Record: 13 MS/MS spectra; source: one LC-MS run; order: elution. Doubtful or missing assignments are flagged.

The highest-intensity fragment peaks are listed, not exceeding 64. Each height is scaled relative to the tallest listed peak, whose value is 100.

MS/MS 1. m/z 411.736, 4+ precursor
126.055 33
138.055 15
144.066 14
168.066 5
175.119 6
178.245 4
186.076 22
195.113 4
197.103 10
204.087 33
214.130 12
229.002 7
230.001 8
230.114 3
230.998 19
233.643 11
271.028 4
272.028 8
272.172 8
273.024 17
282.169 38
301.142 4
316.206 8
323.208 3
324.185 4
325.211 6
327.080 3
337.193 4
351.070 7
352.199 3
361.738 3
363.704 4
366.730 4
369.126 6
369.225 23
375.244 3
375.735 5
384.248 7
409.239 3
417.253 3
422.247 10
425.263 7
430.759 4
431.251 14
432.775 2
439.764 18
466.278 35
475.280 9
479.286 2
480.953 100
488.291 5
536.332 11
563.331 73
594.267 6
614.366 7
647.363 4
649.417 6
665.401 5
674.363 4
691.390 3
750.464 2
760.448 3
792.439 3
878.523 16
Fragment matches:
175.12: y1 +R
272.17: y2 +P
369.23: y3 +P
466.28: y4 +P
233.64: y4 2+
563.33: y5 +P
282.17: y5 2+
691.39: y6 +Q
792.44: y7 +T
614.37: y11 2+
214.13: b2 +GR
536.33: b5 +PPK
649.42: b6 +L
325.21: b6 2+
750.46: b7 +T
375.74: b7 2+
878.52: b8 +Q
439.76: b8 2+
488.29: b9 2+ +P
352.20: y3-NH3
674.36: y6-NH3
197.10: b2-NH3
316.21: b6-H2O 2+
366.73: b7-H2O 2+
430.76: b8-H2O 2+
431.25: b8-NH3 2+
479.29: b9-H2O 2+
138.06: HexNAc fragment
144.07: HexNAc fragment
168.07: HexNAc-2H2O
186.08: HexNAc-H2O
204.09: HexNAc
480.95: Y0 3+
195.11: internal-PP
230.11: internal-TQ
323.21: internal-PPK
665.40: internal-PPKLTQ
Best candidate: GRPPKLT(+203.08)QPPPPR
Confidence: 90%
Matched intensity: 74%

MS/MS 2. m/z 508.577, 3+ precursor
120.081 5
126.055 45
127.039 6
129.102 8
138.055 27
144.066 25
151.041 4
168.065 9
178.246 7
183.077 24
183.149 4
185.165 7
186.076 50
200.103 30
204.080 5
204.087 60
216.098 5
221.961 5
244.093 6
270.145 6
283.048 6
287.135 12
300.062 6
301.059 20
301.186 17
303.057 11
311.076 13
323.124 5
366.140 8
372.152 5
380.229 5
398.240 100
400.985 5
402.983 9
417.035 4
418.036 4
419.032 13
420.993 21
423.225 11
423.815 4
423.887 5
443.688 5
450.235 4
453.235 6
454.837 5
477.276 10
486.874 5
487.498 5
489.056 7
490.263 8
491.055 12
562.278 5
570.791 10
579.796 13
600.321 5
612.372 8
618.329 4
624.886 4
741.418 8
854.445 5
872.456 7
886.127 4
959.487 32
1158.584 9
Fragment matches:
301.19: y3 +PGK
398.24: y4 +P
612.37: y6 +TL
741.42: y7 +E
872.46: y8 +M
959.49: y9 +S
200.10: b2 +AQ
287.14: b3 +S
129.10: y1-H2O
380.23: y4-H2O
854.45: y8-H2O
183.08: b2-NH3
138.06: HexNAc fragment
144.07: HexNAc fragment
168.07: HexNAc-2H2O
186.08: HexNAc-H2O
204.09: HexNAc
366.14: HexHexNAc
579.80: Y0 2+
1158.58: Y0
216.10: internal-QS
Best candidate: AQSMETLPPGK plus O-linked sugar of composition HexNAc1Hex1 (+365.132 Da), site not determined
Confidence: 90%

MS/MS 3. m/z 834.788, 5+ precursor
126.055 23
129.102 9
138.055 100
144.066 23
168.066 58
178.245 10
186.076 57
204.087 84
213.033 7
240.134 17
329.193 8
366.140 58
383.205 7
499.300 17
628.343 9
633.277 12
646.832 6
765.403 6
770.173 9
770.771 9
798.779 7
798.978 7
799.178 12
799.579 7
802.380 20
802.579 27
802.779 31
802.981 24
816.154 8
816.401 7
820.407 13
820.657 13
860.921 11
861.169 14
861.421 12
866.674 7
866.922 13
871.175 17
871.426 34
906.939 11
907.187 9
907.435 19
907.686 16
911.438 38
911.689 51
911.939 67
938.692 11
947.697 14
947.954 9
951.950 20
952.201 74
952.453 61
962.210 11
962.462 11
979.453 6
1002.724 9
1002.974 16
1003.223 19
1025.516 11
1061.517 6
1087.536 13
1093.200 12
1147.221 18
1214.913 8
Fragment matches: no ion series assigned
Best candidate: none found

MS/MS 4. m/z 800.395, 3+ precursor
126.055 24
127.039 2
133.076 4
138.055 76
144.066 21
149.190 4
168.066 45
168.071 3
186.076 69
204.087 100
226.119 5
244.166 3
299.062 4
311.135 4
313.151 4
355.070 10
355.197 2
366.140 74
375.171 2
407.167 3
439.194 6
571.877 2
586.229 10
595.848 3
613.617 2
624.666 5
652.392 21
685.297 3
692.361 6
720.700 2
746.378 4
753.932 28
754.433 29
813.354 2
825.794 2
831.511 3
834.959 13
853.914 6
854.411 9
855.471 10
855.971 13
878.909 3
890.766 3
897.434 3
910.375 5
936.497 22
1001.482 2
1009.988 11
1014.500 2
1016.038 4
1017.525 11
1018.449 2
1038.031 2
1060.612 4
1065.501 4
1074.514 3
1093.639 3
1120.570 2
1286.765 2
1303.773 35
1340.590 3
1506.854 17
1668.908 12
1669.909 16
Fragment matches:
244.17: y2 +PK
1093.64: y10
595.85: y11 2+ +P
831.51: b8
1060.61: b10 +TQ
138.06: HexNAc fragment
144.07: HexNAc fragment
168.07: HexNAc-2H2O
186.08: HexNAc-H2O
204.09: HexNAc
366.14: HexHexNAc
652.39: Y0 2+
753.93: Y1 2+
1303.77: Y0
1506.85: Y1
226.12: internal-QP
754.43: Y1 2+ isotope
Best candidate: LPALTVHVTQPK and O-linked sugar of composition HexNAc3Hex3 (+1095.397 Da), position not fixed by the fragments
Confidence: 90%

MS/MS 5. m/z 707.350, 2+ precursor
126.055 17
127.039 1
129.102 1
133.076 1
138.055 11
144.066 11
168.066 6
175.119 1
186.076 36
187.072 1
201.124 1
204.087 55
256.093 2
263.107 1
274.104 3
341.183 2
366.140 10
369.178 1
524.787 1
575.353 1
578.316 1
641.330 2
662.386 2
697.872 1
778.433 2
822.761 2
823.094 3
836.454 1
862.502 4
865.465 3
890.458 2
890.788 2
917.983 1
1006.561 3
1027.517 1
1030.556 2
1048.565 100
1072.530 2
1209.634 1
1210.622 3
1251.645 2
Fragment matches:
175.12: y1 +R
575.35: y5
662.39: y6 +S
862.50: y8 +SL
187.07: b2 +AD
274.10: b3 +S
256.09: b3-H2O
369.18: b4-H2O
138.06: HexNAc fragment
144.07: HexNAc fragment
168.07: HexNAc-2H2O
186.08: HexNAc-H2O
204.09: HexNAc
366.14: HexHexNAc
524.79: Y0 2+
1048.57: Y0
1251.65: Y1
201.12: internal-SL
Best candidate: ADSLSSLVTR plus O-linked sugar of composition HexNAc1Hex1 (+365.132 Da), site not determined
Confidence: 90%

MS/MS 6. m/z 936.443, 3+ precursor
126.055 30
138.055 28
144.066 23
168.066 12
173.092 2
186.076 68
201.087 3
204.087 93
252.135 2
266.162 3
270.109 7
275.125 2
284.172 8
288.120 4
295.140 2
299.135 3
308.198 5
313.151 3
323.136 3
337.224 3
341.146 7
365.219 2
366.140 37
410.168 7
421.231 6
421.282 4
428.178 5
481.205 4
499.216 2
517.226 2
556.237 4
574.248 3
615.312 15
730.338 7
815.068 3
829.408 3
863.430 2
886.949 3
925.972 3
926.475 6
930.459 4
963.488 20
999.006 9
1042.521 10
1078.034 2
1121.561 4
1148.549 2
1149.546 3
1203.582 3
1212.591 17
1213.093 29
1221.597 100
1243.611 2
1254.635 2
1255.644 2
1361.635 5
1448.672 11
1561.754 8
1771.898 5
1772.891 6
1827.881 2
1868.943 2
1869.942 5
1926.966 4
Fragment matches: no ion series assigned
Best candidate: no peptide assigned

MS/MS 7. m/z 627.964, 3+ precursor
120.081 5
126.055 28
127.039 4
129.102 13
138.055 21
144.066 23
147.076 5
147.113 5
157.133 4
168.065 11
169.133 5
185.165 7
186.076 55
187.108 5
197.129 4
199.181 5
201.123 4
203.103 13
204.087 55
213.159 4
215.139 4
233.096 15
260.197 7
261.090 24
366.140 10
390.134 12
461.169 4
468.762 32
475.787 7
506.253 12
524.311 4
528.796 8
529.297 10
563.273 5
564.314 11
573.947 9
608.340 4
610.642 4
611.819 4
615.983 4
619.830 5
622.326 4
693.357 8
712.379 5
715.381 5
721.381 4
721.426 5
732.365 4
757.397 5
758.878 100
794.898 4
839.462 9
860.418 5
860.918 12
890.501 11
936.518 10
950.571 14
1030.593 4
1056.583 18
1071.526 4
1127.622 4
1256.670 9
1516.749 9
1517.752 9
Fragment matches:
147.11: y1 +K
260.20: y2 +L
608.34: y5 +NSF
721.43: y6 +L
1056.58: y9 +PTH
528.80: y9 2+
1127.62: y10 +A
564.31: y10 2+
1256.67: y11 +E
693.36: y12 2+ +E
261.09: b2 +ME
390.13: b3 +E
461.17: b4 +A
129.10: y1-H2O
619.83: y11-H2O 2+
233.10: a2
138.06: HexNAc fragment
144.07: HexNAc fragment
168.07: HexNAc-2H2O
186.08: HexNAc-H2O
204.09: HexNAc
366.14: HexHexNAc
506.25: Y0 3+
573.95: Y1 3+
758.88: Y0 2+
860.42: Y1 2+
1516.75: Y0
120.08: immonium F
529.30: y9 2+ isotope
1517.75: Y0 isotope
Best candidate: MEEAPTHLNSFLK and O-linked sugar of composition HexNAc1Hex1 (+365.132 Da), position not fixed by the fragments
Confidence: 90%

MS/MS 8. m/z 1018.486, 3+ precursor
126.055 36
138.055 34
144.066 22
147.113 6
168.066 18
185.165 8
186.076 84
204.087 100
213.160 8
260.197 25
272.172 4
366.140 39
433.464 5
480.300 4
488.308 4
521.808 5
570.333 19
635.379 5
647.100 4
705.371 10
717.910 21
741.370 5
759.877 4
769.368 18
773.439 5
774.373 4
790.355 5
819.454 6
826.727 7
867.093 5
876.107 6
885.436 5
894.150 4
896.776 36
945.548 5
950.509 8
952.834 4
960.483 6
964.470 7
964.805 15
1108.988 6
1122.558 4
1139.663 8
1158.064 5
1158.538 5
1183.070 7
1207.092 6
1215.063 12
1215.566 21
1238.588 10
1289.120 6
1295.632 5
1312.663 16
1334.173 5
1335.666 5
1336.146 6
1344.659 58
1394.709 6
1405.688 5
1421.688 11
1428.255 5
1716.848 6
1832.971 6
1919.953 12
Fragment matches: no ion series assigned
Best candidate: unknown

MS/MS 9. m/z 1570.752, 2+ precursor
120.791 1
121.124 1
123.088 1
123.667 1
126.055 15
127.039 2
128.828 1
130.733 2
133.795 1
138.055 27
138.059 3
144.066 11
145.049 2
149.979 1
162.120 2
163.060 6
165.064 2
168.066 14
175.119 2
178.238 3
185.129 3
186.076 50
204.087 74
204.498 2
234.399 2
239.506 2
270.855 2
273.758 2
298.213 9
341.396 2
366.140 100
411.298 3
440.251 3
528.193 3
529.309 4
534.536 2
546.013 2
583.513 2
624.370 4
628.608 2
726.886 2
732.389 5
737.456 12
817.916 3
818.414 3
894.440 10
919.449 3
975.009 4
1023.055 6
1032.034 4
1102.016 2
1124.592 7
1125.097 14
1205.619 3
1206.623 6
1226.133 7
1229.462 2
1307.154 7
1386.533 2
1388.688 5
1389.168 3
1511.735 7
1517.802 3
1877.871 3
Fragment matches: no ion series assigned
Best candidate: no reliable match

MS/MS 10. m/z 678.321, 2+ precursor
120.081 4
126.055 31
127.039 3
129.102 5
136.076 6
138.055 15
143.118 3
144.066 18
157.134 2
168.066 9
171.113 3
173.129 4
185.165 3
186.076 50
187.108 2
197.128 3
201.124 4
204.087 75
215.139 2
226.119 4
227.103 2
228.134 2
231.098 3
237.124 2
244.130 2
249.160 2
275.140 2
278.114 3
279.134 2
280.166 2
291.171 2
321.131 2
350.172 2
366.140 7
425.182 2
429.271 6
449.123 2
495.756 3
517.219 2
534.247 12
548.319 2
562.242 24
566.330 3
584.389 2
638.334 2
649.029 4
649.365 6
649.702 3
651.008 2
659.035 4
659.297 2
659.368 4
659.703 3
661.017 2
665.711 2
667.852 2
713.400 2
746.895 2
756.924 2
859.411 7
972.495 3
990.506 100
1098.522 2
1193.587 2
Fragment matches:
429.27: y4
566.33: y5 +H
713.40: y6 +F
278.11: b2 +YN
425.18: b3 +F
562.24: b4 +H
659.30: b5 +P
859.41: b7 +SL
548.32: y5-H2O
534.25: a4
138.06: HexNAc fragment
144.07: HexNAc fragment
168.07: HexNAc-2H2O
186.08: HexNAc-H2O
204.09: HexNAc
366.14: HexHexNAc
495.76: Y0 2+
990.51: Y0
1193.59: Y1
173.13: internal-SL-CO
201.12: internal-SL
120.08: immonium F
136.08: immonium Y
Best candidate: YNFHPS(+365.13)LL
Confidence: 90%
Matched intensity: 73%

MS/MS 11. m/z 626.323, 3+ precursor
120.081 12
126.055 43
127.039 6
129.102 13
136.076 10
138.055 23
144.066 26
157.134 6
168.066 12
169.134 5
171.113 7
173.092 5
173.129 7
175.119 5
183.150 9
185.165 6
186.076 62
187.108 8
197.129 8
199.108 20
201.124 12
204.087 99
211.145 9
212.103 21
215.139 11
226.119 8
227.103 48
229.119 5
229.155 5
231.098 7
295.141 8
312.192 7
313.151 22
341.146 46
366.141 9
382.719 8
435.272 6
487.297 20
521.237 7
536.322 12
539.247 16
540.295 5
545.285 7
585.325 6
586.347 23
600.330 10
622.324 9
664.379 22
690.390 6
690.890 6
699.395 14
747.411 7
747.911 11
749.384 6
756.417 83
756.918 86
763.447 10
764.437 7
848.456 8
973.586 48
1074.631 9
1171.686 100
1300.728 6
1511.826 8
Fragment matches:
175.12: y1 +R
435.27: y3 +FL
536.32: y4 +T
664.38: y5 +Q
763.45: y6 +V
973.59: y8 +PL
487.30: y8 2+
1074.63: y9 +T
1171.69: y10 +P
586.35: y10 2+
1300.73: y11 +E
699.40: y12 2+ +P
212.10: b3 +GGP
341.15: b4 +E
539.25: b6 +PT
749.38: b8 +PL
848.46: b9 +V
690.39: y12-H2O 2+
521.24: b6-H2O
313.15: a4
138.06: HexNAc fragment
144.07: HexNAc fragment
168.07: HexNAc-2H2O
186.08: HexNAc-H2O
204.09: HexNAc
366.14: HexHexNAc
756.42: Y0 2+
1511.83: Y0
171.11: internal-PT-CO
183.15: internal-PL-CO
199.11: internal-PT
211.15: internal-PL
227.10: internal-PE
312.19: internal-TPL
120.08: immonium F
690.89: y12-H2O 2+ isotope
756.92: Y0 2+ isotope
Best candidate: GGPEPTPLVQTFLR with O-linked sugar of composition HexNAc1Hex1 (+365.132 Da); the site is not settled
Confidence: 90%

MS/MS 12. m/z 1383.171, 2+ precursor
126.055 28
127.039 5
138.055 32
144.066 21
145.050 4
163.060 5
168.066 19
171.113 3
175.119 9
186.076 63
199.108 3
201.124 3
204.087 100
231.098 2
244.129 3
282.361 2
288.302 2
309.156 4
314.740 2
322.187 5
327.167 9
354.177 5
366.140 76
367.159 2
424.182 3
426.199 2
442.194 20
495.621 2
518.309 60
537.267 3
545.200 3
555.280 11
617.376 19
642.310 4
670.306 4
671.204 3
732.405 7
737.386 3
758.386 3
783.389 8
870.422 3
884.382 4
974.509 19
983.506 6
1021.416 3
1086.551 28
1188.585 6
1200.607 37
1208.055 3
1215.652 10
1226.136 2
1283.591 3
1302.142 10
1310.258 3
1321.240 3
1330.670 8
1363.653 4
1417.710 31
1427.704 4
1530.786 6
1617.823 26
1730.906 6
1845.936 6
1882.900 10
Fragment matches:
175.12: y1 +R
322.19: y2 +F
518.31: y4 +PV
617.38: y5 +V
732.41: y6 +D
974.51: y9 +GGQ
1215.65: y11 +QL
1330.67: y12 +D
1417.71: y13 +S
1530.79: y14 +I
1617.82: y15 +S
1730.91: y16 +I
1845.94: y17 +D
1086.55: y20 2+ +PTQ
555.28: b5
670.31: b6 +D
783.39: b7 +I
870.42: b8 +S
983.51: b9 +I
1882.90: b18
537.27: b5-H2O
201.12: a2
642.31: a6
138.06: HexNAc fragment
144.07: HexNAc fragment
168.07: HexNAc-2H2O
186.08: HexNAc-H2O
204.09: HexNAc
366.14: HexHexNAc
1200.61: Y0 2+
1302.14: Y1 2+
171.11: internal-LG
199.11: internal-PT
309.16: internal-PTQ-H2O
327.17: internal-PTQ
442.19: internal-PTQD
Best candidate: VEPTQDISISDQLGGQDVPVFR with O-linked sugar of composition HexNAc1Hex1 (+365.132 Da); the site is not settled
Confidence: 90%

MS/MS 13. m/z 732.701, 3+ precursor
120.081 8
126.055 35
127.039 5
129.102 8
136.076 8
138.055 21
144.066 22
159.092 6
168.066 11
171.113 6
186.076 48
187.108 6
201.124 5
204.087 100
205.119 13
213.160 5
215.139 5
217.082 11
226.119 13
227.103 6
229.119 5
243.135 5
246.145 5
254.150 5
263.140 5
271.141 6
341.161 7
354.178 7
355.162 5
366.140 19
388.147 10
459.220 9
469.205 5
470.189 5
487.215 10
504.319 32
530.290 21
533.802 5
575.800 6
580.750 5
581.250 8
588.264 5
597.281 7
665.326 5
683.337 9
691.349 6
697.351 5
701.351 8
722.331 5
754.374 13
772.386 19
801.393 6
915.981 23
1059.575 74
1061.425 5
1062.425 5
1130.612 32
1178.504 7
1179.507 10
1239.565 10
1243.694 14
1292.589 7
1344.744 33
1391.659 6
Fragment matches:
504.32: y4
1059.58: y9
530.29: y9 2+
1130.61: y10 +A
1243.69: y11 +L
1344.74: y12 +T
217.08: b2 +SE
388.15: b4 +NG
487.22: b5 +V
588.26: b6 +T
701.35: b7 +L
772.39: b8 +A
129.10: y1-H2O
469.21: b5-H2O
470.19: b5-NH3
683.34: b7-H2O
754.37: b8-H2O
459.22: a5
138.06: HexNAc fragment
144.07: HexNAc fragment
168.07: HexNAc-2H2O
186.08: HexNAc-H2O
204.09: HexNAc
366.14: HexHexNAc
915.98: Y0 2+
201.12: internal-VT
215.14: internal-TL
227.10: internal-PE
271.14: internal-NGV
120.08: immonium F
Best candidate: SENGVTLAPEDTLPFLK with O-linked sugar of composition HexNAc1Hex1 (+365.132 Da); the site is not settled
Confidence: 90%

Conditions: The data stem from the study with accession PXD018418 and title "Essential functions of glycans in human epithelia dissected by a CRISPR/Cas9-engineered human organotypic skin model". This sample is of Homo sapiens origin. Sample conditions: run type: fraction series; strain: N/TERT-1 keratinocytes; material: cells; medium: Keratinocyte Serum-free Medium; extract: Jacalin LWAC O-GalNAc glycopeptide enrichment after neuraminidase; fraction: high pH fraction 3. Enzymatic digestion was performed using trypsin. Which instrument? Orbitrap Fusion Lumos.